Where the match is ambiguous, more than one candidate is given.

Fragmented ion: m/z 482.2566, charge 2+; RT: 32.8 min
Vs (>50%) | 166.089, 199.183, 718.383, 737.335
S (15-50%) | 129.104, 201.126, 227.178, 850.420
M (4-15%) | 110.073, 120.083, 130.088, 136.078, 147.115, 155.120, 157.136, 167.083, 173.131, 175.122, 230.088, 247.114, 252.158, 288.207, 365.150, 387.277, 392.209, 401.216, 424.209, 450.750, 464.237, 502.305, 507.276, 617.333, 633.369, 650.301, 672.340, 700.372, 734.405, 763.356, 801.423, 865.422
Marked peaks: 175.122 y(1) +R, 464.237 y(4) +MTG, 650.301 y(6) +GE, 737.335 y(7) +S, 850.420 y(8) +L, 227.178 b(2) +IL, 199.183 a(2)
Proposed peptides: {"ILSGEMTGR": "confident, 99%"}
Chemical formula: C39H70N12O14S
Precursor error: +13.6 ppm
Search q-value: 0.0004
Precursor neutral mass: 962.499 Da

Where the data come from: Sample details: material: bacterial cells; medium: meat simulation medium; time: exponential growth phase. Enzymatic digestion was performed using trypsin. Instrument and fragmentation method: Q Exactive HF-X, HCD.